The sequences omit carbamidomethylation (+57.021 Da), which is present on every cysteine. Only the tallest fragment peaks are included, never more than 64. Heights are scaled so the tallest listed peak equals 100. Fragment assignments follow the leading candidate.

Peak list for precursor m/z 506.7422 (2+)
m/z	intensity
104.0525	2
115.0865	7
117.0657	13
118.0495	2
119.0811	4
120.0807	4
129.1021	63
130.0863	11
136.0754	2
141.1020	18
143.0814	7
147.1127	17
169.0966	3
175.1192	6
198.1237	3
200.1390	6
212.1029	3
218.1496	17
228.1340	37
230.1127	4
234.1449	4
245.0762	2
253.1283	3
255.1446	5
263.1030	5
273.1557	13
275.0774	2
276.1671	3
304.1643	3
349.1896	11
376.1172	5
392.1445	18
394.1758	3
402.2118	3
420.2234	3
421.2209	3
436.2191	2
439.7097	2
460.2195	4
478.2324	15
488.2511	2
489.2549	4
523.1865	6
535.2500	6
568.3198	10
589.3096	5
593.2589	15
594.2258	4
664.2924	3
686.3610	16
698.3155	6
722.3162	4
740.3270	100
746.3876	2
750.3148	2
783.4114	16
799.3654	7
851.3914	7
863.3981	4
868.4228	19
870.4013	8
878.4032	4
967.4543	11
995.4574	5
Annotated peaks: 104.05 is immonium M, 115.09 is a2, 129.10 is y1-H2O, 130.09 is y1-NH3, 136.08 is immonium Y, 143.08 is b2, 147.11 is y1, 460.22 is b5-H2O, 478.23 is b5, 535.25 is y4, 698.32 is y5, 799.37 is y6, 870.40 is y7
Possible sequences: {"AAATYEQMK": "99%"}
Mass error: +0.3 ppm
Backbone bonds with an ion: 5 of 8
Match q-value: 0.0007
Neutral mass: 1011.470 Da

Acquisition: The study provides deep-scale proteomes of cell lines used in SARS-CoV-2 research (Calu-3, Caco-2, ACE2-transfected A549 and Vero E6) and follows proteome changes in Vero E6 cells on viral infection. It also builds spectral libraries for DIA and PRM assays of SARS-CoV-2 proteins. The digestion used trypsin. Run on Orbitrap Fusion Lumos.